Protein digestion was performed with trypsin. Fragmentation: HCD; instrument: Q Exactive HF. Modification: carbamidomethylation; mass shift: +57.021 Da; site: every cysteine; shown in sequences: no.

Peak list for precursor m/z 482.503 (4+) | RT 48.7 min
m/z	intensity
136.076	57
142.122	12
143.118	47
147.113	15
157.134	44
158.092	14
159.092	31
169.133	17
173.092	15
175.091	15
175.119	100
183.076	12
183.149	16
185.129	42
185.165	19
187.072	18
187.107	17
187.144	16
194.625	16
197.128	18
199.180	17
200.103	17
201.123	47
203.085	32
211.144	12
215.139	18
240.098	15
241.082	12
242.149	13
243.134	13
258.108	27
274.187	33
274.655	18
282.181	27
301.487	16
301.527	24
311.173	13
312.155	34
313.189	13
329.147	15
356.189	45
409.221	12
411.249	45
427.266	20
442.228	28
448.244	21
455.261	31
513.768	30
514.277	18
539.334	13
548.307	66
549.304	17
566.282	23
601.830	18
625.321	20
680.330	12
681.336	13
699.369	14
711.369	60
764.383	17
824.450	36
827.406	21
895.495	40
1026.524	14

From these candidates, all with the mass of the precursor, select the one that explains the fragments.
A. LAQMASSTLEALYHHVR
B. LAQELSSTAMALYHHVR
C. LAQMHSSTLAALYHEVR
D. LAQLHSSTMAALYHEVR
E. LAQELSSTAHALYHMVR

Pick B, LAQELSSTAMALYHHVR.

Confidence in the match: confident, 99%
Fragment annotation:
- y1, 175.119
- y2, 274.187
- y3, 411.249
- y4, 548.307
- y4(2+), 274.655
- y5, 711.369
- y5(2+), 356.189
- y6, 824.450
- y7, 895.495
- y7(2+), 448.244
- y8, 1026.524
- y8(2+), 513.768
- b2, 185.129
- b3, 313.189
- b4, 442.228
- b15(2+), 827.406
- y1-NH3, 158.092
- b6-NH3, 625.321
- a2, 157.134
- internal TA, 173.092
- internal AM-CO, 175.091
- internal AQ, 200.103
- internal LS, 201.123
- internal AM, 203.085
- internal EL-CO, 215.139
- internal QE-H2O, 240.098
- internal EL, 243.134
- internal QE, 258.108
- internal AQE, 329.147
- imm. Y, 136.076